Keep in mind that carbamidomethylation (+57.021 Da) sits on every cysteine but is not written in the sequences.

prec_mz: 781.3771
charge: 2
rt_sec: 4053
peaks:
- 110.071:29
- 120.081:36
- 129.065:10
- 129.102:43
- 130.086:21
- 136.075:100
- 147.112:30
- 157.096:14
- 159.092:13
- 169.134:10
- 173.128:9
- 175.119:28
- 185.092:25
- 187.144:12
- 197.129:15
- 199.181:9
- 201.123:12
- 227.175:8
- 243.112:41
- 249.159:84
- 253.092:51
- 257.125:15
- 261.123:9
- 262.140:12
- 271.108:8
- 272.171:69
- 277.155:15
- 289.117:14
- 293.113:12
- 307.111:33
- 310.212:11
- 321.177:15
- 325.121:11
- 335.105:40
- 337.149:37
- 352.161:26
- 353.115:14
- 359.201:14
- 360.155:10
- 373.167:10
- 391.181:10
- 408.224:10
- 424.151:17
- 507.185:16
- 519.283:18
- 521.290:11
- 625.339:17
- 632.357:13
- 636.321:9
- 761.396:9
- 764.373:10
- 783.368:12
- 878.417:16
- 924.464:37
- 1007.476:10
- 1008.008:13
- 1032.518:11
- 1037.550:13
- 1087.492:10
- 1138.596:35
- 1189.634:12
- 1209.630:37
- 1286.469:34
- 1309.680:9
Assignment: [Acetyl]-M[Oxidation]YATIYELKEDK
Estimated probability: 0.65
Fragment annotation: {"y1 +K": 147.112, "y2 +D": 262.140, "y3 +E": 391.181, "y4 +K": 519.283, "y5 +L": 632.357, "y6 +E": 761.396, "y7 +Y": 924.464, "y8 +I": 1037.550, "y9 +T": 1138.596, "y10 +A": 1209.630, "b2 +[Acetyl]-M[Oxidation]Y": 353.115, "b3 +A": 424.151, "y1-H2O": 129.102, "y1-NH3": 130.086, "y3-H2O": 373.167, "b2-CH4SO": 289.117, "b2-H2O": 335.105, "b3-CH4SO": 360.155, "b4-H2O": 507.185, "a2": 325.121, "Imm-Y": 136.075}

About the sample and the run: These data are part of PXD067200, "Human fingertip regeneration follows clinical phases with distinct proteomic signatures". Sample organism: Homo sapiens. The sample: material: wound fluid; clinical group: fingertip amputation wound; treatment: silicone finger cap. For digestion, trypsin was used. Acquisition instrument: Q Exactive HF.